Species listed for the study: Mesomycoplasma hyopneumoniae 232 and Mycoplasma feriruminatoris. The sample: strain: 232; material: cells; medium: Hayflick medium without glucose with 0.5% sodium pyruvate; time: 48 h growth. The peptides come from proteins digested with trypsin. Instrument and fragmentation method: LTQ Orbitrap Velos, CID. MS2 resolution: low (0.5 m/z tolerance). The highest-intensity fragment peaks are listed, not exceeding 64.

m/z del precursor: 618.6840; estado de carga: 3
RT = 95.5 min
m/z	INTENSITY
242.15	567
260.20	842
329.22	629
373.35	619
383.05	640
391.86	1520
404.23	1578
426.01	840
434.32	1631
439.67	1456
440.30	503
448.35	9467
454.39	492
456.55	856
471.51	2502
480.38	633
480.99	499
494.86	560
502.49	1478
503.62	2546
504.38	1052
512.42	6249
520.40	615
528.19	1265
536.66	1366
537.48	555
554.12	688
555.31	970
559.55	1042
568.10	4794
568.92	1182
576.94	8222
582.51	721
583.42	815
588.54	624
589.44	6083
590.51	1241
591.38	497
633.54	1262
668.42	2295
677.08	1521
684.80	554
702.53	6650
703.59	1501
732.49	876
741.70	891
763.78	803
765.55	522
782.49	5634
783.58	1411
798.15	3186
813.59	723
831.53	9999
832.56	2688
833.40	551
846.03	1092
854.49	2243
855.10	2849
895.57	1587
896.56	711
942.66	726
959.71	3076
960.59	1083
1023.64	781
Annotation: [(260.20, "y2"), (329.22, "b3"), (373.35, "y3"), (391.86, "b7++"), (448.35, "b8++"), (471.51, "y8-H2O++"), (480.38, "y8++"), (502.49, "y4"), (512.42, "b9++"), (555.31, "b5"), (568.10, "b10-H2O++"), (576.94, "b10++"), (589.44, "y5"), (590.51, "y5 isotope"), (633.54, "b11++"), (668.42, "b6"), (677.08, "b12++"), (702.53, "y6"), (703.59, "y6 isotope"), (732.49, "b13-H2O++"), (741.70, "b13++"), (763.78, "y13++"), (765.55, "b7-NH3"), (782.49, "b7"), (783.58, "b7 isotope"), (798.15, "b14++"), (813.59, "y7-H2O"), (831.53, "y7"), (832.56, "y7 isotope"), (854.49, "b15++"), (895.57, "b8"), (896.56, "b8 isotope"), (942.66, "y8-NH3"), (959.71, "y8"), (960.59, "y8 isotope"), (1023.64, "b9")]
Ranked matches:
1) ATRPELNLQEISEILK [high, 99%]
Mods: none
Bond coverage: 12 of 15
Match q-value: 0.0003
Species: Mesomycoplasma hyopneumoniae
Neutral mass: 1853.030 Da
Order taken from the database: A1-R3, P4-E5